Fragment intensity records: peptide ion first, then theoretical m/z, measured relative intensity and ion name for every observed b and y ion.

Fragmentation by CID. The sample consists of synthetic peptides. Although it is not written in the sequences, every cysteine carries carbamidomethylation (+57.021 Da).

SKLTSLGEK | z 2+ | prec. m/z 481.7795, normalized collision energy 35
147.1128 = 0.01 (y1)
215.6366 = 0.04 (b4^2)
216.1343 = 0.30 (b2)
223.6341 = 0.01 (y4^2)
259.1526 = 0.01 (b5^2)
267.1501 = 0.01 (y5^2)
276.1554 = 0.01 (y2)
317.6740 = 0.01 (y6^2)
329.2183 = 0.15 (b3)
333.1768 = 0.05 (y3)
344.2054 = 0.01 (b7^2)
374.2160 = 0.01 (y7^2)
408.7267 = 0.01 (b8^2)
430.2660 = 0.07 (b4)
438.2635 = 0.11 (y8^2)
446.2609 = 0.04 (y4)
517.2980 = 0.01 (b5)
533.2930 = 0.13 (y5)
630.3821 = 0.02 (b6)
634.3406 = 0.61 (y6)
687.4036 = 0.01 (b7)
747.4247 = 1.00 (y7)
816.4462 = 0.06 (b8)
875.5197 = 0.01 (y8)

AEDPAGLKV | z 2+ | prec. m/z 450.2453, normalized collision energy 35
201.0870 = 0.41 (b2)
244.1656 = 0.02 (y5^2)
246.1812 = 0.48 (y2)
292.6920 = 0.03 (y6^2)
316.1139 = 0.38 (b3)
350.2054 = 0.12 (y7^2)
359.2653 = 0.03 (y3)
391.7058 = 0.17 (b8^2)
413.1667 = 0.03 (b4)
414.7267 = 0.07 (y8^2)
416.2867 = 0.08 (y4)
484.2038 = 0.06 (b5)
487.3239 = 0.03 (y5)
541.2253 = 0.03 (b6)
584.3766 = 0.59 (y6)
654.3093 = 0.68 (b7)
699.4036 = 1.00 (y7)
782.4043 = 0.16 (b8)
828.4462 = 0.02 (y8)

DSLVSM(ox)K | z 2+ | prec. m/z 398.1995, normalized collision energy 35
147.1128 = 0.05 (y1)
203.0663 = 0.21 (b2)
294.1482 = 0.04 (y2)
297.1700 = 0.14 (y5^2)
316.1503 = 0.36 (b3)
340.6860 = 0.05 (y6^2)
381.1802 = 0.88 (y3)
415.2187 = 0.28 (b4)
480.2487 = 1.00 (y4)
502.2508 = 0.02 (b5)
593.3327 = 0.61 (y5)
649.2861 = 0.04 (b6)
680.3647 = 0.01 (y6)

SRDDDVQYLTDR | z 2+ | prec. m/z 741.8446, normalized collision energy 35
244.1404 = 0.04 (b2)
290.1459 = 0.02 (y2)
359.1674 = 0.10 (b3)
391.1936 = 0.09 (y3)
474.1943 = 0.56 (b4)
490.2094 = 0.04 (b8^2)
504.2776 = 0.10 (y4)
505.2511 = 0.07 (y8^2)
562.7646 = 0.01 (y9^2)
589.2213 = 0.94 (b5)
597.2753 = 0.04 (b10^2)
620.2780 = 0.01 (y10^2)
654.7888 = 0.06 (b11^2)
667.3409 = 0.16 (y5)
688.2897 = 0.17 (b6)
698.3286 = 0.08 (y11^2)
795.3995 = 0.14 (y6)
816.3483 = 0.20 (b7)
894.4680 = 1.00 (y7)
979.4116 = 0.16 (b8)
1009.4949 = 0.52 (y8)
1092.4956 = 0.13 (b9)
1124.5219 = 0.09 (y9)
1193.5433 = 0.01 (b10)
1239.5488 = 0.26 (y10)
1308.5702 = 0.48 (b11)

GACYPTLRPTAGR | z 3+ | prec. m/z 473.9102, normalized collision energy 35
152.0924 = 0.01 (y3^2)
175.1190 = 0.01 (y1)
232.1404 = 0.01 (y2)
251.1426 = 0.01 (y5^2)
289.0965 = 0.21 (b3)
303.1775 = 0.01 (y3)
329.1932 = 0.02 (y6^2)
436.2591 = 0.02 (y8^2)
452.1598 = 0.12 (b4)
460.2263 = 0.09 (b8^2)
484.7854 = 1.00 (y9^2)
501.2780 = 0.07 (y5)
508.7527 = 0.01 (b9^2)
549.2126 = 0.01 (b5)
559.2766 = 0.01 (b10^2)
566.3171 = 0.69 (y10^2)
594.7952 = 0.05 (b11^2)
623.3058 = 0.01 (b12^2)
646.3324 = 0.76 (y11^2)
650.2603 = 0.01 (b6)
657.3791 = 0.01 (y6)
681.8510 = 0.01 (y12^2)
763.3444 = 0.01 (b7)
770.4631 = 0.01 (y7)
919.4454 = 0.01 (b8)
968.5636 = 0.01 (y9)
1016.4982 = 0.01 (b9)

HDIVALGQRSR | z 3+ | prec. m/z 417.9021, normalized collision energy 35
127.0502 = 0.01 (b2^2)
175.1190 = 0.02 (y1)
233.1264 = 0.01 (b4^2)
253.0931 = 0.13 (b2)
262.1510 = 0.01 (y2)
268.6450 = 0.01 (b5^2)
302.1697 = 0.01 (y5^2)
325.1870 = 0.01 (b6^2)
358.7117 = 0.02 (y6^2)
366.1772 = 0.03 (b3)
394.2303 = 0.04 (y7^2)
443.7645 = 0.12 (y8^2)
465.2456 = 0.02 (b4)
495.7776 = 0.01 (b9^2)
500.3065 = 0.67 (y9^2)
536.2827 = 0.04 (b5)
539.2936 = 0.01 (b10^2)
546.3107 = 0.01 (y4)
557.8200 = 1.00 (y10^2)
603.3322 = 0.01 (y5)
649.3668 = 0.01 (b6)
706.3882 = 0.01 (b7)
716.4162 = 0.01 (y6)
787.4533 = 0.01 (y7)
834.4468 = 0.01 (b8)
886.5217 = 0.01 (y8)

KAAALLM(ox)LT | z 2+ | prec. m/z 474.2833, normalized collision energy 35
200.1394 = 0.02 (b2)
228.1525 = 0.01 (b5^2)
233.1496 = 0.32 (y2)
271.1765 = 0.06 (b3)
284.6945 = 0.01 (b6^2)
342.2136 = 0.23 (b4)
358.2122 = 0.38 (b7^2)
380.1850 = 0.35 (y3)
414.7542 = 0.70 (b8^2)
455.2976 = 0.87 (b5)
493.2690 = 0.70 (y4)
568.3817 = 0.55 (b6)
606.3531 = 0.18 (y5)
677.3902 = 0.10 (y6)
715.4171 = 1.00 (b7)
748.4274 = 0.03 (y7)
819.4645 = 0.01 (y8)
828.5012 = 0.76 (b8)

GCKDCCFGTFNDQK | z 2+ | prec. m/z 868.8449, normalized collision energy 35
275.1714 = 0.21 (y2)
346.1544 = 0.05 (b3)
390.1983 = 0.09 (y3)
405.1931 = 0.01 (y7^2)
461.1813 = 0.26 (b4)
464.6591 = 0.02 (b7^2)
493.1699 = 0.01 (b8^2)
504.2412 = 0.17 (y4)
543.6937 = 0.02 (b9^2)
617.2279 = 0.05 (b10^2)
621.2119 = 0.10 (b5)
651.3097 = 0.26 (y5)
696.2714 = 0.01 (y11^2)
731.7629 = 0.02 (b12^2)
752.3574 = 0.16 (y6)
760.3188 = 0.37 (y12^2)
781.2426 = 0.27 (b6)
795.7921 = 0.10 (b13^2)
809.3788 = 0.40 (y7)
840.3342 = 0.17 (y13^2)
928.3110 = 0.28 (b7)
956.4472 = 0.28 (y8)
985.3325 = 0.09 (b8)
1086.3801 = 0.21 (b9)
1116.4779 = 0.19 (y9)
1233.4486 = 0.16 (b10)
1276.5085 = 0.34 (y10)
1347.4915 = 0.09 (b11)
1391.5355 = 0.33 (y11)
1462.5184 = 1.00 (b12)
1519.6304 = 0.04 (y12)
1590.5770 = 0.07 (b13)

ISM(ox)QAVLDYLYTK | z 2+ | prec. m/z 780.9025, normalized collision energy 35
248.1605 = 0.05 (y2)
348.1588 = 0.02 (b3)
411.2238 = 0.28 (y3)
458.2448 = 0.01 (y7^2)
476.2173 = 0.07 (b4)
524.3079 = 0.13 (y4)
543.2975 = 0.01 (y9^2)
547.2545 = 0.21 (b5)
607.3268 = 0.01 (y10^2)
646.3229 = 0.37 (b6)
680.8445 = 0.50 (y11^2)
687.3712 = 0.25 (y5)
724.3605 = 0.24 (y12^2)
759.4069 = 0.23 (b7)
802.3981 = 0.49 (y6)
874.4339 = 0.12 (b8)
915.4822 = 1.00 (y7)
1014.5506 = 0.73 (y8)
1037.4972 = 0.11 (b9)
1085.5878 = 0.31 (y9)
1150.5813 = 0.22 (b10)
1213.6464 = 0.29 (y10)
1313.6447 = 0.10 (b11)
1360.6818 = 0.02 (y11)
1414.6923 = 0.04 (b12)
1447.7137 = 0.02 (y12)

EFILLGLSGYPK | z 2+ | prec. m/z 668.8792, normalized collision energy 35
244.1656 = 0.21 (y2)
277.1183 = 0.07 (b2)
390.2024 = 0.09 (b3)
407.2289 = 0.17 (y3)
417.7396 = 0.01 (y8^2)
464.2504 = 0.21 (y4)
474.2816 = 0.03 (y9^2)
503.2864 = 0.13 (b4)
530.8237 = 0.05 (y10^2)
551.2824 = 0.36 (y5)
604.3579 = 0.02 (y11^2)
616.3705 = 0.37 (b5)
664.3665 = 0.01 (y6)
673.3920 = 0.01 (b6)
721.3879 = 1.00 (y7)
786.4760 = 0.16 (b7)
834.4720 = 0.37 (y8)
873.5081 = 0.16 (b8)
930.5295 = 0.08 (b9)
947.5560 = 0.27 (y9)
1060.6401 = 0.11 (y10)
1093.5928 = 0.43 (b10)
1190.6456 = 0.01 (b11)
1207.7085 = 0.01 (y11)

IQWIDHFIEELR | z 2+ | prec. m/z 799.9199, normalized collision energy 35
242.1499 = 0.07 (b2)
288.2030 = 0.16 (y2)
397.2032 = 0.01 (b6^2)
417.2456 = 0.09 (y3)
428.2292 = 0.17 (b3)
472.2534 = 0.03 (y7^2)
527.2795 = 0.01 (b8^2)
529.7669 = 0.03 (y8^2)
541.3133 = 0.03 (b4)
546.2882 = 0.12 (y4)
586.3090 = 0.02 (y9^2)
591.8007 = 0.01 (b9^2)
656.3220 = 0.05 (b10^2)
656.3402 = 0.05 (b5)
659.3723 = 0.18 (y5)
679.3486 = 1.00 (y10^2)
743.3779 = 0.10 (y11^2)
793.3992 = 0.04 (b6)
806.4407 = 0.18 (y6)
940.4676 = 0.11 (b7)
943.4996 = 0.43 (y7)
1053.5516 = 0.09 (b8)
1058.5265 = 0.58 (y8)
1171.6106 = 0.30 (y9)
1182.5942 = 0.08 (b9)
1311.6368 = 0.17 (b10)
1357.6899 = 0.34 (y10)
1424.7208 = 0.04 (b11)

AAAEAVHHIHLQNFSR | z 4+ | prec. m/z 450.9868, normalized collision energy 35
143.0815 = 0.30 (b2)
175.1190 = 0.01 (y1)
205.1133 = 0.01 (y3^2)
214.1186 = 0.04 (b3)
262.1348 = 0.05 (y4^2)
262.1510 = 0.05 (y2)
263.1330 = 0.01 (b8^3)
301.1595 = 0.01 (y7^3)
325.6665 = 0.01 (b7^2)
326.1641 = 0.02 (y5^2)
343.1612 = 0.04 (b4)
346.5140 = 0.01 (b10^3)
382.7061 = 0.07 (y6^2)
384.5405 = 0.06 (y9^3)
409.2194 = 0.03 (y3)
414.1983 = 0.02 (b5)
426.8949 = 0.09 (b12^3)
430.2268 = 0.08 (y10^3)
463.2496 = 0.11 (y11^3)
464.9092 = 0.04 (b13^3)
486.9286 = 0.52 (y12^3)
507.7776 = 0.06 (y8^2)
513.2667 = 0.01 (b6)
513.9320 = 0.02 (b14^3)
519.2674 = 0.09 (b10^2)
529.9428 = 1.00 (y13^3)
542.9427 = 0.01 (b15^3)
553.6218 = 0.03 (y14^3)
575.8094 = 0.03 (b11^2)
576.3071 = 0.14 (y9^2)
639.8387 = 0.03 (b12^2)
644.8365 = 0.20 (y10^2)
650.3256 = 0.01 (b7)
651.3209 = 0.04 (y5)
694.3707 = 0.04 (y11^2)
696.8602 = 0.04 (b13^2)
729.8893 = 0.11 (y12^2)
764.4050 = 0.02 (y6)
770.3944 = 0.01 (b14^2)
787.3846 = 0.01 (b8)
794.4106 = 0.01 (y13^2)
829.9291 = 0.01 (y14^2)
900.4686 = 0.01 (b9)
901.4639 = 0.01 (y7)
1014.5479 = 0.01 (y8)